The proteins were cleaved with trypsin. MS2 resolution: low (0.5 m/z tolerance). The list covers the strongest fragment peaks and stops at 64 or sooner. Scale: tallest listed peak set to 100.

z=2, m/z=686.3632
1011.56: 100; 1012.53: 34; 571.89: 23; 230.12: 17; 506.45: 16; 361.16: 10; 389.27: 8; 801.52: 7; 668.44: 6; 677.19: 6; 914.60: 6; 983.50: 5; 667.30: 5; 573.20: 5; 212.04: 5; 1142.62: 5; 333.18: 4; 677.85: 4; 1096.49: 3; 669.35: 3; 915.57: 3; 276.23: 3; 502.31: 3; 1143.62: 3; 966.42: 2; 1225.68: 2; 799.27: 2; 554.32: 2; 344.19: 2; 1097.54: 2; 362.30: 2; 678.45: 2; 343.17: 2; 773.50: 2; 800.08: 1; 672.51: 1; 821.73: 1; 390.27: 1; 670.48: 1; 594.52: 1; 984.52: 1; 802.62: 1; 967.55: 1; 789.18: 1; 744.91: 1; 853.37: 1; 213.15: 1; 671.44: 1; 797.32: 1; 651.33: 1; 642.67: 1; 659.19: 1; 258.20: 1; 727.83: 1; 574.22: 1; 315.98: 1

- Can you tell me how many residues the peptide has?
  12 residues in total.

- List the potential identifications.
  DNMPLLDAIIEK
How sure: very high

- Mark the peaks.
  212.04 (b2-18), 230.12 (b2), 276.23 (y2), 333.18 (a3), 361.16 (b3), 362.30 (b3 isotope), 389.27 (y3), 390.27 (y3 isotope), 502.31 (y4), 506.45 (y9(2+)), 571.89 (y10(2+)), 667.30 (b6-17), 799.27 (b7), 801.52 (y7), 802.62 (y7 isotope), 914.60 (y8), 915.57 (y8 isotope), 966.42 (b9-17), 967.55 (b9-17 isotope), 983.50 (b9), 984.52 (b9 isotope), 1011.56 (y9), 1012.53 (y9 isotope), 1096.49 (b10), 1097.54 (b10 isotope), 1142.62 (y10), 1143.62 (y10 isotope), 1225.68 (b11)

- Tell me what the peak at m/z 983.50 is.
  The ion b9 accounts for m/z 983.50: the first 9 residues (DNMPLLDAI), charge 1+.